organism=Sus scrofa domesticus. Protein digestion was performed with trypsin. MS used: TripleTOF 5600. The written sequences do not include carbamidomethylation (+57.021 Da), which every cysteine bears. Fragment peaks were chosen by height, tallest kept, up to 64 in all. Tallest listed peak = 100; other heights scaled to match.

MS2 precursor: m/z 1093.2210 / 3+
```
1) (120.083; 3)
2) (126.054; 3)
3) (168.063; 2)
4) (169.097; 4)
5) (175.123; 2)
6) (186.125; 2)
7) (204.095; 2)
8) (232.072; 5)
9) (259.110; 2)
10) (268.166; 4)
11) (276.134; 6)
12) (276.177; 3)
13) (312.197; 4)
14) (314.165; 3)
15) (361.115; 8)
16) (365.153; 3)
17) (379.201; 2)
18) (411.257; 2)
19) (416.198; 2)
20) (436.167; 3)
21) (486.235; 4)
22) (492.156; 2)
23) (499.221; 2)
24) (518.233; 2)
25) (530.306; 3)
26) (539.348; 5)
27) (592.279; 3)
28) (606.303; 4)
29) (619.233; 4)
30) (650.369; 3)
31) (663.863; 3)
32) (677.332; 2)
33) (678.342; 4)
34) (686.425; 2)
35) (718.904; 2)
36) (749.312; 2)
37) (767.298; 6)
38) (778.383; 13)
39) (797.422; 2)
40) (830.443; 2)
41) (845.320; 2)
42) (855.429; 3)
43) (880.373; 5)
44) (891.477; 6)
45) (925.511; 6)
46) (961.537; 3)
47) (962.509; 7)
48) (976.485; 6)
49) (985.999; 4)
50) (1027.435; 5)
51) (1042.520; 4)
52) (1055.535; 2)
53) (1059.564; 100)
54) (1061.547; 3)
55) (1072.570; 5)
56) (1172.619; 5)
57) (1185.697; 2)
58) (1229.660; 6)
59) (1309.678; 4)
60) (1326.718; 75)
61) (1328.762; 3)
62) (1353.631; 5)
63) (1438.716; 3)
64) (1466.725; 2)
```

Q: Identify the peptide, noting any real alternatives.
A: FQCAEMLFKPTLVGSNQPGLPALTAACLSR
Chance of being right: 0.99
Not ruled out: nothing close

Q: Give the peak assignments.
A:
ion	m/z
immonium F	120.083
PA internal	169.097
b2-NH3	259.110
PGL internal	268.166
b2	276.134
CAE internal	361.115
AACL internal	416.198
b3	436.167
CAEM internal	492.156
y4-NH3	518.233
y5	606.303
y13²⁺	663.863
y6	677.332
b6	767.298
y7	778.383
b15²⁺	855.429
b7	880.373
y8	891.477
y9	962.509
b17²⁺	976.485
b8	1027.435
y10-NH3	1042.520
y10	1059.564
y12	1229.660
y13-NH3	1309.678
y13	1326.718
b11	1353.631
a12	1438.716
b12	1466.725

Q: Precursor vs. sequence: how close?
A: The m/z should be 1093.2225 in theory, so the error is -1.4 ppm.